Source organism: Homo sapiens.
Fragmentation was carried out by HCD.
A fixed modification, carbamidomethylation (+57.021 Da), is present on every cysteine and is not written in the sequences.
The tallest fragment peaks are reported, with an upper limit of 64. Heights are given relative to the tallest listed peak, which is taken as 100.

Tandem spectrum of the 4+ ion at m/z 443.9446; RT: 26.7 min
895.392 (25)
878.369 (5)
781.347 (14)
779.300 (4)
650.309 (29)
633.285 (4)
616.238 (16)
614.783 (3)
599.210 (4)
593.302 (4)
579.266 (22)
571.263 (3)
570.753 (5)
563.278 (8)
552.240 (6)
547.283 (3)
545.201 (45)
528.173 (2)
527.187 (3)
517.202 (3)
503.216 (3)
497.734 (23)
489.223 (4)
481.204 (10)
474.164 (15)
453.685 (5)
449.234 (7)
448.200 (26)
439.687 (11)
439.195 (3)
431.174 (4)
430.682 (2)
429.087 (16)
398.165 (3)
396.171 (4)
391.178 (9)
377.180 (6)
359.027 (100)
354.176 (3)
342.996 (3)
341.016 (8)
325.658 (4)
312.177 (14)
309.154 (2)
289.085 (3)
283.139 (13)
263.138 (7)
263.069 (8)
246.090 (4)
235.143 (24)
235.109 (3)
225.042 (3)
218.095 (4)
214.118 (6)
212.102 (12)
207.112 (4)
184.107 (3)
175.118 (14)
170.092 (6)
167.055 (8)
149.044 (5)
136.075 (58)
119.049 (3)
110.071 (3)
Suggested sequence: M[+15.9949]DPNAAYVNMSNHHR [near certain]
Chemical formula: C72H109N25O24S2
Precursor mass error: -1.5 ppm
Matched intensity: 73%
Neutral mass: 1771.749 Da
Order not fixed by the main ion series: M1-D2, P3-N4
Ions assigned: [(110.071, "immonium H"), (136.075, "immonium Y"), (175.118, "y1+"), (184.107, "internal PN-CO"), (207.112, "internal AY-CO"), (212.102, "internal PN"), (214.118, "internal VN"), (218.095, "internal NM-CO"), (235.109, "internal AY"), (235.143, "internal YV-CO"), (246.090, "internal NM"), (263.069, "b2+"), (263.138, "internal YV"), (283.139, "internal PNA"), (312.177, "y2+"), (325.658, "y5++"), (354.176, "internal PNAA"), (377.180, "internal YVN"), (391.178, "y6++"), (398.165, "internal DPNA"), (439.195, "y7-H2O++"), (439.687, "precursor-NH3++++"), (448.200, "y7++"), (449.234, "y3+"), (474.164, "b4+"), (481.204, "b5-CH4SO+"), (489.223, "y8-NH3++"), (497.734, "y8++"), (517.202, "a5+"), (527.187, "b5-H2O+"), (528.173, "b5-NH3+"), (545.201, "b5+"), (552.240, "b6-CH4SO+"), (563.278, "y4+"), (570.753, "y9-NH3++"), (579.266, "y9++"), (599.210, "b6-NH3+"), (614.783, "y10++"), (616.238, "b6+"), (633.285, "y5-NH3+"), (650.309, "y5+"), (779.300, "b7+"), (781.347, "y6+"), (878.369, "b8+"), (895.392, "y7+")]